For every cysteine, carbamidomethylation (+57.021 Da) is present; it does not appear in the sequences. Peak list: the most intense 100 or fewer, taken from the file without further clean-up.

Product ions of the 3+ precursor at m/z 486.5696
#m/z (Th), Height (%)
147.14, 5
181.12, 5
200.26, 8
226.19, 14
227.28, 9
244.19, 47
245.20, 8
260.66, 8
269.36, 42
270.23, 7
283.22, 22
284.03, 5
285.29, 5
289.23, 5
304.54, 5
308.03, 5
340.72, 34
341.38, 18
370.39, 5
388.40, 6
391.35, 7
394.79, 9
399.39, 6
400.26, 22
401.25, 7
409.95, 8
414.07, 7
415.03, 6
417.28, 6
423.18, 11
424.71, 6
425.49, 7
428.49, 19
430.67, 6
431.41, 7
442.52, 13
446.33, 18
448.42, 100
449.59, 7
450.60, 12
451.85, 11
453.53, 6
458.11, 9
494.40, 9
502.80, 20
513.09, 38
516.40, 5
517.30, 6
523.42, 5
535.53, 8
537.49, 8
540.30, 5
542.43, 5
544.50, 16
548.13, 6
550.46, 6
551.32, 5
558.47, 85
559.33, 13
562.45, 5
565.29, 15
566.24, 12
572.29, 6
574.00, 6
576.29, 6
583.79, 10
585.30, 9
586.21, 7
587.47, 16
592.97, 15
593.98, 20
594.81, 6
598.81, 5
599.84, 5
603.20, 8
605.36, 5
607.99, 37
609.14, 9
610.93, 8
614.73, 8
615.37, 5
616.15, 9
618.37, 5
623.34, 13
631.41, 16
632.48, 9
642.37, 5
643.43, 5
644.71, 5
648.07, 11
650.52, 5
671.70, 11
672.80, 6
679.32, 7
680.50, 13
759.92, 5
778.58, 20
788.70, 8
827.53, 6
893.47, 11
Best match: DRGVHDFCQVPK
Posterior probability: 0.99
Molecular formula: C62H96N20O19S
Calculated mass: 1456.6881 Da
Explained intensity: 39%
Cleavages seen: 10 of 11
Protein: Kunitz-type protease inhibitor 2 (SPINT2, A0A4X1TAN7)
Protein positions: 31-42
Residues whose order the peaks leave open: G3-V4
Identified fragments:
147.14	y1
244.19	y2
631.41	y5
778.58	y6
893.47	y7
593.98	y10++
448.42	y11+++
428.49	b4
283.22	b5++
680.50	b6
340.72	b6++
827.53	b7
494.40	b8++
558.47	b9++
607.99	b10++
226.19	y2-H2O
565.29	b5 or y9++

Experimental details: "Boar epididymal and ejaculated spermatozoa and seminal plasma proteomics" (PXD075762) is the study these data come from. Derived from Sus scrofa domesticus. SDS protein extraction, SDS-PAGE (4-20%) cut into 20 bands, in-gel digestion, C18 zip-tip cleanup; nanoLC (PepMap C18 50 cm, 90 min gradient) on LTQ Orbitrap Velos, positive DDA top-20 CID. Sample conditions: strain: Pietrain; material: epididymal spermatozoa; health: mature fertile; fraction: gel band 18; extract: SDS extraction, SDS-PAGE in-gel tryptic digest. Proteolysis was carried out with trypsin. Precursors were fragmented using CID; instrument: LTQ Orbitrap Velos. Fragment tolerance: 0.5 m/z.